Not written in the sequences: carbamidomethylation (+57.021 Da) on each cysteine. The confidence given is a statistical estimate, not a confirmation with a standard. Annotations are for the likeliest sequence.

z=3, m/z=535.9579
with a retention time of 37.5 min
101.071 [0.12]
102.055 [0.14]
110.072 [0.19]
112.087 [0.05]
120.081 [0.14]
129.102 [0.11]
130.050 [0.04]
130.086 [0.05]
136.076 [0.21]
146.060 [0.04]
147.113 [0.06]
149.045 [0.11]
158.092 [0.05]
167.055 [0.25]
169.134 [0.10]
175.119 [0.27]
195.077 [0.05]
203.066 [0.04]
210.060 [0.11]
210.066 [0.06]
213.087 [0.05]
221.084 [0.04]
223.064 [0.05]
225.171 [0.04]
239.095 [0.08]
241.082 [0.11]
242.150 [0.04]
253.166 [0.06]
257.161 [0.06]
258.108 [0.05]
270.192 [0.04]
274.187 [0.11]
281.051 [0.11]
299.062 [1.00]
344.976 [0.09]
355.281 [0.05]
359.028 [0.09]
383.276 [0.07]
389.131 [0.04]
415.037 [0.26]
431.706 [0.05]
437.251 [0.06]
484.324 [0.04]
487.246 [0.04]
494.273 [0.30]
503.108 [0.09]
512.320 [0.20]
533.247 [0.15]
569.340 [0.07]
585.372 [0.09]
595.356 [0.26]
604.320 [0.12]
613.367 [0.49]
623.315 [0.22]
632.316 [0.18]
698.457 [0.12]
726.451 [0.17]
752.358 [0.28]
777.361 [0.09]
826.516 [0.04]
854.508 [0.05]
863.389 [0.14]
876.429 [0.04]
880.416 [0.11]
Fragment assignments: 101.071 = Imm-Q, 102.055 = Imm-E, 112.087 = Imm-R-NH3, 136.076 = Imm-Y, 158.092 = y1-NH3, 175.119 = y1, 242.150 = internal LQ, 253.166 = b2-NH3, 257.161 = y2-NH3, 258.108 = internal QE, 270.192 = b2, 274.187 = y2, 355.281 = a3, 383.276 = b3, 431.706 = y7-H2O++, 437.251 = y3, 484.324 = a4, 494.273 = y4, 512.320 = b4, 585.372 = a5, 595.356 = b5-H2O, 613.367 = b5, 623.315 = y5, 698.457 = a6, 726.451 = b6, 752.358 = y6, 826.516 = a7, 854.508 = b7, 863.389 = y7-NH3, 880.416 = y7
Proposed peptide: RLLETLQEEGYVR
Posterior probability: 99%
Calculated monoisotopic mass: 1604.8522 Da | Intensity explained: 49% | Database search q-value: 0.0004 | Protein's organism: Escherichia coli | Order taken from the database: R1-L2

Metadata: Taxonomy: Escherichia coli. The study develops a neural network (xiRT) to predict chromatographic retention times of crosslinked peptides and uses them to rescore crosslink identifications. Data come from a DSS-crosslinked E. coli lysate separated by SEC, SCX, hSAX and reversed-phase chromatography, and from a crosslinked Fanconi anaemia monoubiquitin ligase complex separated by SCX and reversed phase. Experimental condition: strain: K-12 BW25113; material: cell lysate (soluble high molecular weight proteome); treatment: crosslinked with disuccinimidyl suberate; extract: SEC fractions pooled, SCX and hSAX fractionation; fraction: SCX 18, hSAX 10. Proteins were subjected to digestion with trypsin. The peptides were measured on Q Exactive.